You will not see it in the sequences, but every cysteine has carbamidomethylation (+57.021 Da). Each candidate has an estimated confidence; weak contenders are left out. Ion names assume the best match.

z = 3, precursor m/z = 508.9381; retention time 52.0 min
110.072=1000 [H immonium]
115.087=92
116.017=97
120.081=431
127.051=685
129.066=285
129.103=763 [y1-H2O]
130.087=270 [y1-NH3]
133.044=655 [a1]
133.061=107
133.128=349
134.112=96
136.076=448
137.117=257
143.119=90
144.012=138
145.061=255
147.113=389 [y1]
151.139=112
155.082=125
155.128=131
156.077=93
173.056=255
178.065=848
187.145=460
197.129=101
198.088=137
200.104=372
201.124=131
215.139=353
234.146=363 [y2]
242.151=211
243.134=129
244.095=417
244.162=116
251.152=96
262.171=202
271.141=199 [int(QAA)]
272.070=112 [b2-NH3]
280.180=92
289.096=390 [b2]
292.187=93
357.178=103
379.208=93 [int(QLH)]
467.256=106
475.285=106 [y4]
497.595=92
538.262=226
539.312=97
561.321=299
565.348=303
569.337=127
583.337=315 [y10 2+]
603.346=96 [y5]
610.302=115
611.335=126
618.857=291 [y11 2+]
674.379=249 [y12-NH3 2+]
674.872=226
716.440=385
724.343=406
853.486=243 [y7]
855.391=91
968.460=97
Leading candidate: CQAAQLHLQLQSK
P(correct): 99%
Calculated mass: 1523.7878 Da; Matched intensity: 34%; Bond coverage: 7 of 12; Protein: Alpha-soluble NSF attachment protein (NAPA, P54920); Organism: Homo sapiens; Precursor neutral mass: 1523.792 Da; Order taken from the database: C1-Q2, A4-L6, H7-L8, L10-Q11

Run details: Sample organism: Homo sapiens. Conditions of this sample: material: cultured cells; fraction: HILIC fraction 12. Method used for fragmentation: HCD.